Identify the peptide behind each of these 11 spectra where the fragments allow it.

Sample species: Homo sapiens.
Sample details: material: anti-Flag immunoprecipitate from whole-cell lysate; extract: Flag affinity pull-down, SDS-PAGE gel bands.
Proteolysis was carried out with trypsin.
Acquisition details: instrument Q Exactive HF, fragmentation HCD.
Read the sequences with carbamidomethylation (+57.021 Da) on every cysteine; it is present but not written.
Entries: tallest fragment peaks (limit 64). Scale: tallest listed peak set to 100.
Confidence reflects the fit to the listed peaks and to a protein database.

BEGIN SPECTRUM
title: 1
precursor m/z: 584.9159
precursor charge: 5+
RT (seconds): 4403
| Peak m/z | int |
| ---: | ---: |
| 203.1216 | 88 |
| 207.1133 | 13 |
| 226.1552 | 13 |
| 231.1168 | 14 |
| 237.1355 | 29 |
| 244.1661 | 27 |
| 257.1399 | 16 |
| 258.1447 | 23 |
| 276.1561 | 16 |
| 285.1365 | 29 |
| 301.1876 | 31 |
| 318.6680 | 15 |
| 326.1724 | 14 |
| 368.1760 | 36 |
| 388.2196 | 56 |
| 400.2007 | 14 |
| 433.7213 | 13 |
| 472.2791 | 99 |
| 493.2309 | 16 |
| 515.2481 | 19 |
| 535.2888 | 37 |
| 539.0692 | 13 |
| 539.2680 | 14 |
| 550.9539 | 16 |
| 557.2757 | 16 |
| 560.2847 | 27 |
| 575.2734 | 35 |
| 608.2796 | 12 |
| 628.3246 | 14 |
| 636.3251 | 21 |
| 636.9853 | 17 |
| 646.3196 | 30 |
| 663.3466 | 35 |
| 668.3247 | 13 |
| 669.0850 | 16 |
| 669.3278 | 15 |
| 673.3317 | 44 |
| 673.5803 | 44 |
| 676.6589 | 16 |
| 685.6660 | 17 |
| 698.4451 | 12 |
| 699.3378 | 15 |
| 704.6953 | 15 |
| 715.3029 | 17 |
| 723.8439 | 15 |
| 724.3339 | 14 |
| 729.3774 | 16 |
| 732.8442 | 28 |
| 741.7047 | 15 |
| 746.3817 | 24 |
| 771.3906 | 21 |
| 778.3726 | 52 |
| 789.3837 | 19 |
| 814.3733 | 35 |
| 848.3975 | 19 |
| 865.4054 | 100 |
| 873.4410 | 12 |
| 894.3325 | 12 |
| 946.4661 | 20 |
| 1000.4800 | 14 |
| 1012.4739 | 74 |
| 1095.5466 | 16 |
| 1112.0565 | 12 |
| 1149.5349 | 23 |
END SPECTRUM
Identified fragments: y2-H2O = 258.1447, y2 = 276.1561, y4 = 472.2791, b10-H2O(2+) = 539.2680, y6 = 698.4451, b6 = 715.3029, b20(3+) = 741.7047, b7 = 814.3733, b10 = 1095.5466, b20(2+) = 1112.0565
Proposed peptide: GYEEVHVPALKPKPFGSEEQLLPVEK
Conf.: uncertain

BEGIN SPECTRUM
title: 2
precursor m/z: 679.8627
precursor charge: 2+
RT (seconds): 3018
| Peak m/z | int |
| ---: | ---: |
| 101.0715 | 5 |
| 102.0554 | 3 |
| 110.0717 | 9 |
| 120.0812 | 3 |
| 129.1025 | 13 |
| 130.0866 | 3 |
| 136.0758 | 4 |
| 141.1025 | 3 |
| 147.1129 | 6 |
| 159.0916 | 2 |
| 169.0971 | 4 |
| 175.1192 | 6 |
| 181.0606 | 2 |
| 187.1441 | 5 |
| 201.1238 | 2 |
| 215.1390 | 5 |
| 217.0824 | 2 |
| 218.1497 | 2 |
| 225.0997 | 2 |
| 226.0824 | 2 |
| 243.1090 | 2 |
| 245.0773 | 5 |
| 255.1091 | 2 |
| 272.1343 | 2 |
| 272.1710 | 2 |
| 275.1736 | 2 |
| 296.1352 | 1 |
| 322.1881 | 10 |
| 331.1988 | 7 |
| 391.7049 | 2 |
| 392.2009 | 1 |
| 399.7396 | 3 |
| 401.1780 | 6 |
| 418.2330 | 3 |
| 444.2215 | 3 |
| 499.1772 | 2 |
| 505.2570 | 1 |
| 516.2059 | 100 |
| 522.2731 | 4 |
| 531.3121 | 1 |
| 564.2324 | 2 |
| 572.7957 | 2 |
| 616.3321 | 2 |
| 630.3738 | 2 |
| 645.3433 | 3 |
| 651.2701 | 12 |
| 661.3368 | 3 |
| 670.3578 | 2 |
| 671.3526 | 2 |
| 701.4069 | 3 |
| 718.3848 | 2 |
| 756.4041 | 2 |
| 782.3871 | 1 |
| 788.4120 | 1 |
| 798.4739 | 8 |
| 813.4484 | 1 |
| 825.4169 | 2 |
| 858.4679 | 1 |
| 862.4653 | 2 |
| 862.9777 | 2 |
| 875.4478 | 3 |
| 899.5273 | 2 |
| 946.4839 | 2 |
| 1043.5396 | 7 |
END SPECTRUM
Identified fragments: y1-H2O = 129.1025, y1-NH3 = 130.0866, y1 = 147.1129, a2 = 187.1441, b2 = 215.1390, y3 = 331.1988, y4 = 418.2330, y5 = 505.2570, y11(2+) = 522.2731, y12(2+) = 572.7957, p-NH3(2+) = 671.3526, y8 = 788.4120, y9 = 875.4478, y10 = 946.4839, y11 = 1043.5396
Proposed peptide: TLTPASSPVSSPSK
Conf.: secure

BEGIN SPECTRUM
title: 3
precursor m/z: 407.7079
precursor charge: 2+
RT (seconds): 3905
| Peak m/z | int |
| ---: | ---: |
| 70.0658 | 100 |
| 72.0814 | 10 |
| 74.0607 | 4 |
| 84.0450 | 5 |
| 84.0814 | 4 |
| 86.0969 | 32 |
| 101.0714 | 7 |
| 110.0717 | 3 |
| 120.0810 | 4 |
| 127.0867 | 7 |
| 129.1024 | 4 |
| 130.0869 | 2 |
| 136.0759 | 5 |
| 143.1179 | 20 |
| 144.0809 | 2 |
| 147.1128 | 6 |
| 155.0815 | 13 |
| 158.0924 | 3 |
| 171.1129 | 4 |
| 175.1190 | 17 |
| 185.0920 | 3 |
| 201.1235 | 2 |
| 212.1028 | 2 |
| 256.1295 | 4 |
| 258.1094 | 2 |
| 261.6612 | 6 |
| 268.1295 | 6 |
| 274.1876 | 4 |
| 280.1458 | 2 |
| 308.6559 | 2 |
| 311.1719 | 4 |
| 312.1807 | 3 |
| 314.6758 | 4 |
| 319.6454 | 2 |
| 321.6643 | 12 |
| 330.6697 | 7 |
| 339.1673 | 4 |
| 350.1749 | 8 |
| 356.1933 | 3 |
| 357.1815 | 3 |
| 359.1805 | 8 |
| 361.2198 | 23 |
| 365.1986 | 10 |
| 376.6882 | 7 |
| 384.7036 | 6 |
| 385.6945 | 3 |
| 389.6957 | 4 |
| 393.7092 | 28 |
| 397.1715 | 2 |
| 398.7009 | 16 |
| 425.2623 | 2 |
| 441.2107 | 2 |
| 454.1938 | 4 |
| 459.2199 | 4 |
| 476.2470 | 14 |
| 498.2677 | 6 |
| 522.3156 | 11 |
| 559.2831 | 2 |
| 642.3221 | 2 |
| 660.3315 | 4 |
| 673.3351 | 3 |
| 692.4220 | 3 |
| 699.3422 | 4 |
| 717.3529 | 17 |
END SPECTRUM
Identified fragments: Imm-P = 70.0658, Imm-V = 72.0814, Imm-Q-NH3 = 84.0450, Imm-Q = 101.0714, y1-NH3 = 158.0924, y1 = 175.1190, y2 = 274.1876, a3 = 311.1719, b3 = 339.1673, y3 = 361.2198, p-H2O(2+) = 398.7009, b4 = 454.1938, y4-NH3 = 459.2199, y4 = 476.2470
Proposed peptide: [Acetyl]-QAPDSVR
Conf.: probable

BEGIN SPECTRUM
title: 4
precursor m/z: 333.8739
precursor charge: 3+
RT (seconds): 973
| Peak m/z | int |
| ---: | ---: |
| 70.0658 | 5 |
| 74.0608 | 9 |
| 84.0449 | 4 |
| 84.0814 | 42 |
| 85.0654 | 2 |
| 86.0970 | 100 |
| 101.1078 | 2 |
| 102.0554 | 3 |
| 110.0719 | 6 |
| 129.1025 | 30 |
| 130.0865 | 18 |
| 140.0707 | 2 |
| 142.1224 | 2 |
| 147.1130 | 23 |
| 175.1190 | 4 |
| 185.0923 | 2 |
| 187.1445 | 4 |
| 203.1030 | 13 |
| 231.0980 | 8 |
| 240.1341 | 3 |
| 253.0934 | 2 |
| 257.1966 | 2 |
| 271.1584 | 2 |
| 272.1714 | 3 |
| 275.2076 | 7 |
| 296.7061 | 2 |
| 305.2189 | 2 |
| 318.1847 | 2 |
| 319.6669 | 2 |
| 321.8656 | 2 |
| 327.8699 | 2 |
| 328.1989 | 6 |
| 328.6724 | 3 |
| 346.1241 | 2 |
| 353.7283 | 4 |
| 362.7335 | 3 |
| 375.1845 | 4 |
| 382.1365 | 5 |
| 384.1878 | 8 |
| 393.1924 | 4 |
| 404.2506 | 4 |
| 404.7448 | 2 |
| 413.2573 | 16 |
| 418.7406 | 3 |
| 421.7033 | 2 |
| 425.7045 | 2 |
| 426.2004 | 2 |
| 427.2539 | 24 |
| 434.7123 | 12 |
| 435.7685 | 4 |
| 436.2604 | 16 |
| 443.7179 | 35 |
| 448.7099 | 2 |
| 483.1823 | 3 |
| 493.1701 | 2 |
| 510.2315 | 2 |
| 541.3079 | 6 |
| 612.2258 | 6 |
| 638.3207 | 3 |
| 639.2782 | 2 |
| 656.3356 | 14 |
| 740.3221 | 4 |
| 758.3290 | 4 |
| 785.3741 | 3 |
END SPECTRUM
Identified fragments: Imm-P = 70.0658, y1(2+) = 74.0608, Imm-E-H2O = 84.0449, Imm-K-NH3 = 84.0814, Imm-K = 101.1078, Imm-E = 102.0554, y1-H2O = 129.1025, y1-NH3 = 130.0865, y1 = 147.1130, p-H2O(3+) = 327.8699, p-NH3(3+) = 328.1989, b6-H2O(2+) = 353.7283, b6(2+) = 362.7335, y7-H2O(2+) = 413.2573, b7-NH3(2+) = 418.7406, b7(2+) = 427.2539, y5-H2O = 541.3079
Proposed peptide: RRKPVSEK
Conf.: favoured

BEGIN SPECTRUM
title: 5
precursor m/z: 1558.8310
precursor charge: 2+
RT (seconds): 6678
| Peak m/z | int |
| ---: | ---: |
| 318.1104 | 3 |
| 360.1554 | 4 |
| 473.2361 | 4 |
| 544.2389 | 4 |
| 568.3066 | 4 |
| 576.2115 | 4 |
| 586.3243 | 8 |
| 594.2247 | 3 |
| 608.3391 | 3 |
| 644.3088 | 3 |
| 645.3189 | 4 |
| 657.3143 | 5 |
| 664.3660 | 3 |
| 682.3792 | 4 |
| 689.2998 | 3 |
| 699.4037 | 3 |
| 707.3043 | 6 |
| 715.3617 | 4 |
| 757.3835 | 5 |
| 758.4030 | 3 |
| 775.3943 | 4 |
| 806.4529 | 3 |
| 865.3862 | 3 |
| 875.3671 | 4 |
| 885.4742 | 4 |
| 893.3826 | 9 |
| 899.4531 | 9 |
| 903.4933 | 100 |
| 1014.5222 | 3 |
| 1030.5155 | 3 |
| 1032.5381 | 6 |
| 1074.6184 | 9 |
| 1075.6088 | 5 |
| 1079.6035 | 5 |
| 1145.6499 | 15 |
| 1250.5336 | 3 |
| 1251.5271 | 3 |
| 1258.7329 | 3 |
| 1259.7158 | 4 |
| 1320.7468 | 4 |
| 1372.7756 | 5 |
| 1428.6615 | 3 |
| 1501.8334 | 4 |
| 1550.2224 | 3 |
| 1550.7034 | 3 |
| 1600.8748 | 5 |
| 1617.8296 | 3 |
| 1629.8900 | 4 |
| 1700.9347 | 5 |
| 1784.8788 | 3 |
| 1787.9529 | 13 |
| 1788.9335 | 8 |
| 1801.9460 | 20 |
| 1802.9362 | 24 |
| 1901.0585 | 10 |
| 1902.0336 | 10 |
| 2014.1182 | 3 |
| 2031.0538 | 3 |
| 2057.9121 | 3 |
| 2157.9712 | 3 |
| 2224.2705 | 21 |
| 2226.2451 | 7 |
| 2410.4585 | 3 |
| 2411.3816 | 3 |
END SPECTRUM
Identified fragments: int MGE = 318.1104, b5-H2O = 576.2115, b5 = 594.2247, b6-H2O = 689.2998, b6 = 707.3043, y15-H2O(2+) = 806.4529, a7 = 865.3862, b7-H2O = 875.3671, y17-H2O(2+) = 885.4742, b7 = 893.3826, y10 = 1074.6184, y11 = 1145.6499, y12 = 1258.7329, y13 = 1372.7756, y14 = 1501.8334, y15 = 1629.8900, y16 = 1700.9347, y17 = 1787.9529, y18 = 1901.0585, y19 = 2014.1182, y21 = 2224.2705
Proposed peptide: EFMGELWPLLLSAQENIAGIPSAFLELK
Conf.: probable

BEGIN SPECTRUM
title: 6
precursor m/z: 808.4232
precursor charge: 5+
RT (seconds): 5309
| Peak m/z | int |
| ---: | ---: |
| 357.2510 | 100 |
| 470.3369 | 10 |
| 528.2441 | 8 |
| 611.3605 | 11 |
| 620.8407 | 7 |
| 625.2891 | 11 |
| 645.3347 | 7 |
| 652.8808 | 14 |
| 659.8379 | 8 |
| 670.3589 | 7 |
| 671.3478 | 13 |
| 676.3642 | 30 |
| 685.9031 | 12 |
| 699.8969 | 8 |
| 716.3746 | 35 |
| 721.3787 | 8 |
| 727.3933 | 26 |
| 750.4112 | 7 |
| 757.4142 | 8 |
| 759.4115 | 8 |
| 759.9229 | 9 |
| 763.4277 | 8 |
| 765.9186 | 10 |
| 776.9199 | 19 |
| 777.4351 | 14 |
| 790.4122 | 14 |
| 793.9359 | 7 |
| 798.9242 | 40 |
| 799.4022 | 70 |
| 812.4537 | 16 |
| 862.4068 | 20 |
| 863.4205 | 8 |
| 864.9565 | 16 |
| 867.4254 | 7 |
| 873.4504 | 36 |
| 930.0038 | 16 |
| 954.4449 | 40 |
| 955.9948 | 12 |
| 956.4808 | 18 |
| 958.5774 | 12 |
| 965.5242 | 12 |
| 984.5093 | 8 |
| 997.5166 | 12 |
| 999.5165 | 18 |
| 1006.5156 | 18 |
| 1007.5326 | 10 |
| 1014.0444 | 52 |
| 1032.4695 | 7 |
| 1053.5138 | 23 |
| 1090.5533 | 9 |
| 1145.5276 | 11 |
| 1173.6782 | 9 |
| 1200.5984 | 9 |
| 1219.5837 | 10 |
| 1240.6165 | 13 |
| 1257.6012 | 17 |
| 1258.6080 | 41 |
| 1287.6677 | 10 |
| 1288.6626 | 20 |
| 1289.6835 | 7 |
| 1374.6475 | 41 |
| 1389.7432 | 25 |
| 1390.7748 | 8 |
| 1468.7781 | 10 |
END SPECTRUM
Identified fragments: y11(2+) = 659.8379, b19(3+) = 671.3478, y18(3+) = 676.3642, y12(2+) = 716.3746, b13(2+) = 727.3933, y13-NH3(2+) = 757.4142, y13(2+) = 765.9186, b14(2+) = 776.9199, b15(2+) = 812.4537, y15-NH3(2+) = 864.9565, y15(2+) = 873.4504, y16(2+) = 930.0038, b18(2+) = 955.9948, y17(2+) = 965.5242, b19-H2O(2+) = 997.5166, b19(2+) = 1006.5156, y18(2+) = 1014.0444, b21(2+) = 1090.5533, b36(3+) = 1288.6626, b28(2+) = 1468.7781
Proposed peptide: VPAHISLLHVEQEVAGDDTPALQSVLESDSVREDLLR
Conf.: probable

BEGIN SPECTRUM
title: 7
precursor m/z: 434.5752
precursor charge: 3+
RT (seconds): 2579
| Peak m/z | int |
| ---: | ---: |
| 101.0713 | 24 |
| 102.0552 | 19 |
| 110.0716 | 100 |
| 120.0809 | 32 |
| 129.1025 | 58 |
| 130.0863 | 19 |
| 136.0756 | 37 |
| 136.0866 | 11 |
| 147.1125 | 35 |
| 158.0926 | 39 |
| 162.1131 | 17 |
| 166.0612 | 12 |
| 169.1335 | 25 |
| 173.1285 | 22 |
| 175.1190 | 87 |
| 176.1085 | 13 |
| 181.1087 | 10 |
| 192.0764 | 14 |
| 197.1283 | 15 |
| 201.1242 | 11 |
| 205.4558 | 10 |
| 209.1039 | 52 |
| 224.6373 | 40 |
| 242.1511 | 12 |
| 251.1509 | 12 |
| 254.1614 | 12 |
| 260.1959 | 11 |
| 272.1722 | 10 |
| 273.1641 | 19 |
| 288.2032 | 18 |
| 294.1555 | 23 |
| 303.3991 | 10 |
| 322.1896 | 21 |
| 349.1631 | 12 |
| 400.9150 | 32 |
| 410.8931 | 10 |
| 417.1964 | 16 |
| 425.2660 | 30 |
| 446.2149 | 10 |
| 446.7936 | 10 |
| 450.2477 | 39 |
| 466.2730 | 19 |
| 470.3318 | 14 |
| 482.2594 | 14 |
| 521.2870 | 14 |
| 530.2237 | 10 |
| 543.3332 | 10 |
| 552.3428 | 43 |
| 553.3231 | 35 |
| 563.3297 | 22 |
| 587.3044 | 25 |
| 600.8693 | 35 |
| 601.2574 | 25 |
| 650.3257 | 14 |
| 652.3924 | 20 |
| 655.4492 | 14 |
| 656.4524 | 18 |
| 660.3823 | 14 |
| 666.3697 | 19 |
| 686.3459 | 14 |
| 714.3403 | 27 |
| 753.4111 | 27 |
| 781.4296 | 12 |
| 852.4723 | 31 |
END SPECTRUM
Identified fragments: Imm-Q = 101.0713, Imm-E = 102.0552, Imm-H = 110.0716, y1-NH3 = 158.0926, y1 = 175.1190, a2 = 181.1087, b2 = 209.1039, y2 = 288.2032, b3 = 322.1896, y3 = 425.2660, b4 = 450.2477, y8-NH3(2+) = 482.2594, b5 = 521.2870, y4 = 553.3231, b6 = 650.3257, y5 = 652.3924, y6 = 781.4296, y7 = 852.4723
Proposed peptide: AHLQAEVQHLR
Conf.: secure

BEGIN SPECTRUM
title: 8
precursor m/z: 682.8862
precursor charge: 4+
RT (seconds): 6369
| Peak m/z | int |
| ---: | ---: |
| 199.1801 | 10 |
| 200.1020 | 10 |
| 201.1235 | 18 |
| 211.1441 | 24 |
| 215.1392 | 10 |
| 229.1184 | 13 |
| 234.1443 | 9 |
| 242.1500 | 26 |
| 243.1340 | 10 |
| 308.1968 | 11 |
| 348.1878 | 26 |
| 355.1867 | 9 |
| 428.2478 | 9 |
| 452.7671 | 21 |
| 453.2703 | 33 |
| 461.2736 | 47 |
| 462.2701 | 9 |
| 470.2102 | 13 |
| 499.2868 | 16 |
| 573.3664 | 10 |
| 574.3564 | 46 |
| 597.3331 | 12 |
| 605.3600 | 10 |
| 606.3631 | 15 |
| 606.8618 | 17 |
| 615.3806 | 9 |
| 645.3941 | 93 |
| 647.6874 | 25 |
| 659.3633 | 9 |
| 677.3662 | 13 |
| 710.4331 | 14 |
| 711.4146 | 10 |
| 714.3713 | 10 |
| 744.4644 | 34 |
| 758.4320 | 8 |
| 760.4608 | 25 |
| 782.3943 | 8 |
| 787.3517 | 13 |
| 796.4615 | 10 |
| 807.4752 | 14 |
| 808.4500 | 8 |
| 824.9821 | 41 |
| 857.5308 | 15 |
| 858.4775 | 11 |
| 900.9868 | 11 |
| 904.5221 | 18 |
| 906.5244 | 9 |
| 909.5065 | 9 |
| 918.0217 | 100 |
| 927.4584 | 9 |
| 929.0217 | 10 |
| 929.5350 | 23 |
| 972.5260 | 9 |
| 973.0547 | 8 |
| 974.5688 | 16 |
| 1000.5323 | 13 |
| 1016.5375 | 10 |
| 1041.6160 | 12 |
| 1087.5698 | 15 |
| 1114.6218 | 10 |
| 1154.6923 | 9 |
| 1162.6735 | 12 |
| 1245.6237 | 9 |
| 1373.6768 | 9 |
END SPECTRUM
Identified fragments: y2 = 234.1443, y3 = 348.1878, b4 = 428.2478, y4 = 461.2736, b5 = 499.2868, y5 = 574.3564, y6 = 645.3941, b7 = 714.3713, y7 = 744.4644, y8 = 857.5308, y17(2+) = 929.0217, y11 = 1162.6735
Proposed peptide: SVLQAQSASPIFTHVYAALVAIINSK
Conf.: probable

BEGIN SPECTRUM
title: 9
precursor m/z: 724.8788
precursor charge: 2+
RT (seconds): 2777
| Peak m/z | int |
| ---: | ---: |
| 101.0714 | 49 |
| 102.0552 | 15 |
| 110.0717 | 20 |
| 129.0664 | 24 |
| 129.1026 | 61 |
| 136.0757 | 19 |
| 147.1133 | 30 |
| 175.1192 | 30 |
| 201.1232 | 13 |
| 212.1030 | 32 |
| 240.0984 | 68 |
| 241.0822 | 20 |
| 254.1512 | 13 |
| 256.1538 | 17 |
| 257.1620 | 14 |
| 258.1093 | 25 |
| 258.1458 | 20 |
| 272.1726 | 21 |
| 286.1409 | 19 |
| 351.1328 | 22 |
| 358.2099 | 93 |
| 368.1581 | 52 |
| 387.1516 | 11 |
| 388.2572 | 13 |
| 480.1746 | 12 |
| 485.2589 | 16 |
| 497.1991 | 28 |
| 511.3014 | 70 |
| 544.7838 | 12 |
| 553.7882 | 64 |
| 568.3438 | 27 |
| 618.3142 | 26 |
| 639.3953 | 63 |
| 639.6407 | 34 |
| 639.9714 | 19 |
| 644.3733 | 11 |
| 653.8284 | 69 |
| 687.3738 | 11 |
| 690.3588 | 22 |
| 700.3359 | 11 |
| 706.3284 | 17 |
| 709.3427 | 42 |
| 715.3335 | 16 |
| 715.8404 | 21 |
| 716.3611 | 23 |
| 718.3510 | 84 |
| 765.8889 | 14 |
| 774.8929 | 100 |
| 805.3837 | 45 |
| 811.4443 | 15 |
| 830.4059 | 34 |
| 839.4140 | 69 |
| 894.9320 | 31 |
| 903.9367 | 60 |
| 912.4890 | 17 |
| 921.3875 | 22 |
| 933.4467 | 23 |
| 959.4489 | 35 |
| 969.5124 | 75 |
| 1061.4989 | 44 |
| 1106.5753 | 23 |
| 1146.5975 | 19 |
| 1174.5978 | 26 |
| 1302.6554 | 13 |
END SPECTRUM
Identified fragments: Imm-Q = 101.0714, Imm-E = 102.0552, y1-H2O = 129.1026, Imm-Y = 136.0757, y1 = 147.1133, y2-H2O = 257.1620, y2-NH3 = 258.1458, y3 = 388.2572, y5 = 644.3733, b5 = 690.3588, p-NH3(2+) = 716.3611, b6 = 805.3837, b7 = 933.4467, b8 = 1061.4989, y9-H2O = 1146.5975, b9 = 1174.5978, b10 = 1302.6554
Proposed peptide: RQEYLDQQLQK
Conf.: probable

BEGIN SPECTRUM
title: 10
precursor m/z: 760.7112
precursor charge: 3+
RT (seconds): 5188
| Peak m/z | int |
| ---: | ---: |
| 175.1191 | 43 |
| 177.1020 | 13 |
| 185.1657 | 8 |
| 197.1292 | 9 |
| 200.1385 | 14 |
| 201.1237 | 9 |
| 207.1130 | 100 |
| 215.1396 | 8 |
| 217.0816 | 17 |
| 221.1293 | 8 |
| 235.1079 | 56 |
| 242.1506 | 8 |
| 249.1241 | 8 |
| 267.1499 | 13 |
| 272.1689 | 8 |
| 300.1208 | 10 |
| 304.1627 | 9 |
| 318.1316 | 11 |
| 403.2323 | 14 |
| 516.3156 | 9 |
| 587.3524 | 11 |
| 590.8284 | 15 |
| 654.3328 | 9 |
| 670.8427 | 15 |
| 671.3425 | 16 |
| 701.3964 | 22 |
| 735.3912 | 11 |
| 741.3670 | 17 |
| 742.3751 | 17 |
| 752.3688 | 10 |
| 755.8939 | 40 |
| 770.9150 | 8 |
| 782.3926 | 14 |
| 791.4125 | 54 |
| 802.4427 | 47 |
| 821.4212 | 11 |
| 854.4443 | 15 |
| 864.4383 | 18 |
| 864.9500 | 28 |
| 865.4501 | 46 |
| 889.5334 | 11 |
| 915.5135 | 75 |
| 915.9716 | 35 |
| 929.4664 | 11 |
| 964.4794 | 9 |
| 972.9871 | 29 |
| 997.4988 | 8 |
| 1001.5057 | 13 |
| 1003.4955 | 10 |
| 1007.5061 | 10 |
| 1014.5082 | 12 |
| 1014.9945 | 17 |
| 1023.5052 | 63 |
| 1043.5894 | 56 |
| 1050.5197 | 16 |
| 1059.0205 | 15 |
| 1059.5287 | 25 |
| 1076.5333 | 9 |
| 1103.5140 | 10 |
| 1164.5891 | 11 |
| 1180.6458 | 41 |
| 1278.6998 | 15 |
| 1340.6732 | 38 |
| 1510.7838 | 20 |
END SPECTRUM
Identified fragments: y1 = 175.1191, int LT-H2O = 197.1292, a2 = 207.1130, int LT = 215.1396, int TD = 217.0816, int TF-CO = 221.1293, b2 = 235.1079, int QL = 242.1506, int TF = 249.1241, int TDT-H2O = 300.1208, y2 = 304.1627, int TDT = 318.1316, y3 = 403.2323, y4 = 516.3156, y5 = 587.3524, y10(2+) = 590.8284, y11(2+) = 670.8427, y11(2+) 13C = 671.3425, y6 = 701.3964, y13(2+) = 755.8939, y14(2+) = 791.4125, y7 = 802.4427, y15(2+) = 864.9500, y15(2+) 13C = 865.4501, y17-NH3(2+) = 964.4794, y17(2+) = 972.9871, y18-H2O(2+) = 1014.5082, y18-NH3(2+) = 1014.9945, y18(2+) = 1023.5052, y9 = 1043.5894, y19-NH3(2+) = 1050.5197, y19(2+) = 1059.0205, y19(2+) 13C = 1059.5287, y10 = 1180.6458, y11 = 1340.6732, y13 = 1510.7838
Proposed peptide: YATDTFAGLCHQLTNALVER
Conf.: secure

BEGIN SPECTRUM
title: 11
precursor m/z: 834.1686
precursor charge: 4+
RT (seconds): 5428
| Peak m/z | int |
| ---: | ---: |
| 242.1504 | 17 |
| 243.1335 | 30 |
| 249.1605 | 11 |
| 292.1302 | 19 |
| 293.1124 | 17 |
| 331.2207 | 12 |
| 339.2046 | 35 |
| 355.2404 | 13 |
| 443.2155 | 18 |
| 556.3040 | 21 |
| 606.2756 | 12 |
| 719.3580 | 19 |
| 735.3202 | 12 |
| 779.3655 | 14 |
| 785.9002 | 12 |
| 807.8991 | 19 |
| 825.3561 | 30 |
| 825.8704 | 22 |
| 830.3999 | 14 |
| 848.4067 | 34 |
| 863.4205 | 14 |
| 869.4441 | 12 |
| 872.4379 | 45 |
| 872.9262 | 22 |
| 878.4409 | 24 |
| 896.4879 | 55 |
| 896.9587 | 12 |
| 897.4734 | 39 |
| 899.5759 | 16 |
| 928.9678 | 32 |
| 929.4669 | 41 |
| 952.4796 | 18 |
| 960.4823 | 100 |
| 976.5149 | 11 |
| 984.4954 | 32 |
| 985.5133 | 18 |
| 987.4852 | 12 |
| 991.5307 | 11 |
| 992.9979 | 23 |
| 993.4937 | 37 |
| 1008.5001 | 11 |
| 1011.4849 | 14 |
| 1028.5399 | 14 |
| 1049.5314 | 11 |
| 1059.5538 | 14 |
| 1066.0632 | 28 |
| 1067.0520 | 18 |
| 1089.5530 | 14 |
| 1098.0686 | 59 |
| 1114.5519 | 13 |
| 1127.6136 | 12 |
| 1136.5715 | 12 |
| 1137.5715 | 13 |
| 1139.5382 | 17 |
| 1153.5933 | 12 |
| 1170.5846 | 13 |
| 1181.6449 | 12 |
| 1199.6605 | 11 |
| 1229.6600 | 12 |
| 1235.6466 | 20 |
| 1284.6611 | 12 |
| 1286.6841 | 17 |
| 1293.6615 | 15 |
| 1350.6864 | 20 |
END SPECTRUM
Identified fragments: int LQ = 242.1504, b2 = 243.1335, int YQ = 292.1302, int YE = 293.1124, int QPL = 339.2046, b4 = 443.2155, b5 = 556.3040, b6 = 719.3580, y14(2+) = 807.8991, b7-H2O = 830.3999, b7 = 848.4067, y7 = 863.4205, y15(2+) = 872.4379, y8-CH4SO = 896.4879, y16(2+) = 928.9678, y16(2+) 13C = 929.4669, y8 = 960.4823, y17-NH3(2+) = 984.4954, y17(2+) = 992.9979, y17(2+) 13C = 993.4937, b8 = 1011.4849, y18(2+) = 1049.5314, y9 = 1059.5538, y19-CH4SO(2+) = 1066.0632, y19-NH3(2+) = 1089.5530, y19(2+) = 1098.0686, b9 = 1139.5382, y20-NH3(2+) = 1153.5933, y11-CH4SO = 1229.6600, y12-CH4SO = 1286.6841, y11 = 1293.6615, y12 = 1350.6864
Proposed peptide: LEEALYEYQPLQIETYGPHVPELEM[Oxidation]LGR
Conf.: secure